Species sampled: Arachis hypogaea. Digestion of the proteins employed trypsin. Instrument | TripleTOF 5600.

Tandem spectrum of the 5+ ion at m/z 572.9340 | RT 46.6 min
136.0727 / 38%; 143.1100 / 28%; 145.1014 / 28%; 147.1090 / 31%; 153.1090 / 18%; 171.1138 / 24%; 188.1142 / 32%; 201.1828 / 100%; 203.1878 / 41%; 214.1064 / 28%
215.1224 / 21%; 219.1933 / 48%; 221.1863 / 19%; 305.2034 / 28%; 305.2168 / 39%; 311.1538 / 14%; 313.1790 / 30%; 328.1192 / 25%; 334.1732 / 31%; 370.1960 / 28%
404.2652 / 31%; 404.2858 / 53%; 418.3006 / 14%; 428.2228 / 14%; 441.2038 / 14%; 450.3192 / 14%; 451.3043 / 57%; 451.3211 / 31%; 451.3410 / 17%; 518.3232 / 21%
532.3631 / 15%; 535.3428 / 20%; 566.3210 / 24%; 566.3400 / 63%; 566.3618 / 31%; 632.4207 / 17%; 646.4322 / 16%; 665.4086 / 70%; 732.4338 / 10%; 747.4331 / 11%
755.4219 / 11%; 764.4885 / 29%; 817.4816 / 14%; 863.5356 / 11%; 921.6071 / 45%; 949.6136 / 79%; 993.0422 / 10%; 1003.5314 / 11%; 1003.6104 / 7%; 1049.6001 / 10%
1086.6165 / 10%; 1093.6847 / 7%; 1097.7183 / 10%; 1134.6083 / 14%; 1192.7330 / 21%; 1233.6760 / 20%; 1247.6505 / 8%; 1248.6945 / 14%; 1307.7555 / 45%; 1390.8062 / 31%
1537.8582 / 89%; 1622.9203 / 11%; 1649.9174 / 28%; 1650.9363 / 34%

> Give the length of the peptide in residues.
Residues: 18.

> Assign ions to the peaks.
[(136.0727, "Y immonium"), (334.1732, "internal IYG"), (404.2858, "b1"), (451.3211, "y1"), (518.3232, "b3"), (532.3631, "b5++"), (566.3400, "y2"), (665.4086, "y3"), (764.4885, "y4"), (817.4816, "b10-NH3++"), (1192.7330, "b6"), (1307.7555, "b7"), (1390.8062, "b8-H2O"), (1537.8582, "b9"), (1650.9363, "b10")]

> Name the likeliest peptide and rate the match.
  (itraq8)-VGGK(itraq8)LEDTELIYGIVVDK(itraq8) (99%)

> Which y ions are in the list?
y1, y2, y3 and y4.

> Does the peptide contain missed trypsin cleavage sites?
No cut occurred after K4, so the count is 1.

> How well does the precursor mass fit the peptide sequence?
Theory gives m/z 572.9418; the error is then -13.6 ppm.

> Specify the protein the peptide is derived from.
T-complex protein 1 subunit epsilon (Ahy_B10g101769, A0A444X0C6), residues 211 to 228; it is shared, with other genes numbering 1.